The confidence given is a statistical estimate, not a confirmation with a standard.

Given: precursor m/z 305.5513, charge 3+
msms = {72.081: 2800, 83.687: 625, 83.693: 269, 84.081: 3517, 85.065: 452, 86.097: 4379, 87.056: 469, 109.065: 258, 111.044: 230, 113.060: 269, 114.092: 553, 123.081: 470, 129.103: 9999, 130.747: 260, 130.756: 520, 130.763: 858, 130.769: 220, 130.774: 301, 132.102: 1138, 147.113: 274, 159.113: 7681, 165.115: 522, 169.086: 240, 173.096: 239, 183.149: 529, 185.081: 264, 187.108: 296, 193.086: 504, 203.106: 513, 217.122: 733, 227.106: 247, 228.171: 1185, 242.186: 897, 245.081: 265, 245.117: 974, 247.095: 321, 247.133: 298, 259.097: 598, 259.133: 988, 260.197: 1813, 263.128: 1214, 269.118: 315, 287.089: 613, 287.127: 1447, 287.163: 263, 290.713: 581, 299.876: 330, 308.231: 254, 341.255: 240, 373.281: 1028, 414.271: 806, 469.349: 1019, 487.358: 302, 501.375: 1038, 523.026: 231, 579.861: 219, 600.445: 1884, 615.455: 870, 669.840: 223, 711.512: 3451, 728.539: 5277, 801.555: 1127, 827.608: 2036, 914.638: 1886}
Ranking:
1. SVKVKIKL, 99%
Elemental formula: C43H83N11O10; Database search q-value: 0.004; Neutral mass: 913.632 Da; Order not fixed by the main ion series: none
Fragment annotation: 159.113 is a2, 728.539 is y6, 86.097 is Imm-L/I, 84.081 is Imm-K-NH3, 711.512 is y6-NH3, 72.081 is Imm-V, 827.608 is y7, 914.638 is parent, 600.445 is y5, 260.197 is y2, 228.171 is internal VK, 132.102 is y1, 501.375 is y4, 373.281 is y3, 469.349 is internal KVKI, 242.186 is y2-H2O, 414.271 is b4, 114.092 is y1-H2O, 299.876 is parent-NH3^3, 187.108 is b2, 341.255 is internal VKI

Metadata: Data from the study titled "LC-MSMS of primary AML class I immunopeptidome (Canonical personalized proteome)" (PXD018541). Origin (species): Homo sapiens. Sample conditions: material: leukemic blasts; clinical group: acute myeloid leukemia; extract: MHC class I peptides. No protease digestion was performed before the peptides were measured. The mass spectrometer was Q Exactive HF.